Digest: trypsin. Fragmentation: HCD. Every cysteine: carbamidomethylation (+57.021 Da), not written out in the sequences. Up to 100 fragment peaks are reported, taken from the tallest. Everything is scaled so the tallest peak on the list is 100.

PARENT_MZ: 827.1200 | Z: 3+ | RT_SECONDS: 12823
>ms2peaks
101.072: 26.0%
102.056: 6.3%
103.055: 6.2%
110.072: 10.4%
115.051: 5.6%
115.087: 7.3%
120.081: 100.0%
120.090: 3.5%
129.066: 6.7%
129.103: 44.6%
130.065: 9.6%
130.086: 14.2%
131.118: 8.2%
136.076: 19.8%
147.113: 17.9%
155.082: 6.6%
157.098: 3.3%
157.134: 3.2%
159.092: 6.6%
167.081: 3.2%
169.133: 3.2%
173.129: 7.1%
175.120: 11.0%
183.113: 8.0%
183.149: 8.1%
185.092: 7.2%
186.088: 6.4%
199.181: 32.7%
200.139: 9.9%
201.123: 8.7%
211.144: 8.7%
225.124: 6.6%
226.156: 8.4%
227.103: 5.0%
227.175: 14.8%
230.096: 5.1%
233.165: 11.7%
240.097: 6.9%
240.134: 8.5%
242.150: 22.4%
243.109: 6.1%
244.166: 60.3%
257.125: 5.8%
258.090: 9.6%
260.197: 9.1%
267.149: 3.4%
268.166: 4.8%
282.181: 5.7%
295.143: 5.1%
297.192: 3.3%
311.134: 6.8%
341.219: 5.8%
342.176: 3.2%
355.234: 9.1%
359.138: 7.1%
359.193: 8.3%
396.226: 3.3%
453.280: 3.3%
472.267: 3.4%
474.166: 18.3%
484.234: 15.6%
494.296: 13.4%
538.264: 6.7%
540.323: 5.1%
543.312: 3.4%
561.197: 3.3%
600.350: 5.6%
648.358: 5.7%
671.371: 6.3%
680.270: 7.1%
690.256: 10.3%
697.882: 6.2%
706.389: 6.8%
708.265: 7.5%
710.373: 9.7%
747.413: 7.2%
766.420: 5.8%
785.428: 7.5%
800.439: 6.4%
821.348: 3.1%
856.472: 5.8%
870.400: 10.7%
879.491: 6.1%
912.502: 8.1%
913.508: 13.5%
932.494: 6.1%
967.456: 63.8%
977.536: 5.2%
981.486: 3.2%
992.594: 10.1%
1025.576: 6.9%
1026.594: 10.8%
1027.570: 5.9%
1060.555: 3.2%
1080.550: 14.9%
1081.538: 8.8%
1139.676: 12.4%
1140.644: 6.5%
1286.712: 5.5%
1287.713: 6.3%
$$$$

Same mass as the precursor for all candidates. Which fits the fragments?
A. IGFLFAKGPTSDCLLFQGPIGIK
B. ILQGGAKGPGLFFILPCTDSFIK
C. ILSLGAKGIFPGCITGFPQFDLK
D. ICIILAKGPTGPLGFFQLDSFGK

B fits best. Matching the b and y ions to the spectrum gives 2 for A, 15 for B, 4 for C and 1 for D.

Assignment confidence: very high, 99%
Ions assigned: {"y1": 147.113, "y2": 260.197, "y4": 494.296, "y6": 710.373, "y7": 870.400, "y8": 967.456, "y8++": 484.234, "y9": 1080.550, "b2": 227.175, "b3": 355.234, "b6": 540.323, "b10": 879.491, "b11": 992.594, "b12": 1139.676, "b13": 1286.712, "y1-H2O": 129.103, "y1-NH3": 130.086, "a2": 199.181, "int GGA": 186.088, "int QGG": 243.109, "int PGL": 268.166, "int PCT": 359.138, "int PCTD": 474.166, "int PCTDS": 561.197, "int PCTDSF": 708.265, "imm Q": 101.072, "imm F": 120.081, "b13 iso1": 1287.713}